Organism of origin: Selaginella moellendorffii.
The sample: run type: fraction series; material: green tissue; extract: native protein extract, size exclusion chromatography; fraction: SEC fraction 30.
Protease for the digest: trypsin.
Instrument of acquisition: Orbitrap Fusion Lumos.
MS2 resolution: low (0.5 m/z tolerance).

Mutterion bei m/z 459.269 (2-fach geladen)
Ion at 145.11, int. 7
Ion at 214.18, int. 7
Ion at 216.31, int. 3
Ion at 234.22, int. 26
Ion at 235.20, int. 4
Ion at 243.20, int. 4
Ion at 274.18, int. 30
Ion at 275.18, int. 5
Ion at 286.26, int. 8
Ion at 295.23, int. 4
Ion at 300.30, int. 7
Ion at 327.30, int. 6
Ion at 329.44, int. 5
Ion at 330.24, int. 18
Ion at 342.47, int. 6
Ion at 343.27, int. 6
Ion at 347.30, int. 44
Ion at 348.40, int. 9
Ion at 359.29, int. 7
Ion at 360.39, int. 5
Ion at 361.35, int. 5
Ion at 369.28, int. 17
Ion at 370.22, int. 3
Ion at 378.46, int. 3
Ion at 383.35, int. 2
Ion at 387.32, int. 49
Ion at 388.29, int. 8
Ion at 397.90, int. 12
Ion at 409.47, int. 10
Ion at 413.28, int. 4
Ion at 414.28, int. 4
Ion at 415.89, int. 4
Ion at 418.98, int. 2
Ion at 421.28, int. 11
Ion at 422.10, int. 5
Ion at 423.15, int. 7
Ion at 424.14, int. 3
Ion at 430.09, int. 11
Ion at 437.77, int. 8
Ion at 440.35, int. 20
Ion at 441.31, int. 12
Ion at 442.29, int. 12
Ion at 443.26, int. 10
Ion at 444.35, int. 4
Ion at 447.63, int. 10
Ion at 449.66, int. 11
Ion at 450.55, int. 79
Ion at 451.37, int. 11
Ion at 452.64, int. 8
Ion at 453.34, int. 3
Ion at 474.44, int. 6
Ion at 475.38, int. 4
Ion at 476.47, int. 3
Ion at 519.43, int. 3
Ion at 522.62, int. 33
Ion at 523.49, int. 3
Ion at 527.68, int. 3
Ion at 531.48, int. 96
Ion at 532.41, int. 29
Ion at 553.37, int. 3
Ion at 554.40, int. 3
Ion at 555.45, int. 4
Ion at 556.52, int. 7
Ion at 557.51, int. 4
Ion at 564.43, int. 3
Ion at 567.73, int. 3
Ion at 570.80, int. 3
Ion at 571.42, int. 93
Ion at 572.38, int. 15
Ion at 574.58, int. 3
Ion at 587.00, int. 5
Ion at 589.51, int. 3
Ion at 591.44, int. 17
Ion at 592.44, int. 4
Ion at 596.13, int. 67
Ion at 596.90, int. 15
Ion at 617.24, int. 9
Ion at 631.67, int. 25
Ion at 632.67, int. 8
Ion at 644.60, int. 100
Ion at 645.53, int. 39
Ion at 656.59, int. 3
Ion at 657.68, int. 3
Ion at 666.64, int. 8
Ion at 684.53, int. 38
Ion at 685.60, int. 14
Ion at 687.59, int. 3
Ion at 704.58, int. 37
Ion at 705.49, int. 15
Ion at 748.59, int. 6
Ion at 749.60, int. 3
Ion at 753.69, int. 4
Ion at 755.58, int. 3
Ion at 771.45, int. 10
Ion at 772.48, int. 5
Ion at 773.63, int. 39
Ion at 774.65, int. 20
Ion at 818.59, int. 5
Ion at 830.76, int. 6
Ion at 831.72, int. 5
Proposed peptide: SGELAIISK
Chance of being right: 99%
Other possibilities: none found
Calculated monoisotopic mass: 916.5229 Da
Matched intensity: 57%
Bond coverage: 6 of 8
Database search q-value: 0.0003
Assignments: [(234.22, "y2"), (347.30, "y3"), (531.48, "y5"), (644.60, "y6"), (773.63, "y7"), (145.11, "b2"), (274.18, "b3"), (387.32, "b4"), (571.42, "b6"), (684.53, "b7"), (771.45, "b8"), (330.24, "y3-NH3"), (755.58, "y7-H2O"), (369.28, "b4-H2O"), (440.35, "b5-H2O"), (553.37, "b6-H2O"), (450.55, "prec-H2O^2"), (370.22, "b4-H2O M+1"), (388.29, "b4 M+1"), (532.41, "y5 M+1"), (572.38, "b6 M+1"), (645.53, "y6 M+1"), (685.60, "b7 M+1"), (772.48, "b8 M+1"), (774.65, "y7 M+1")]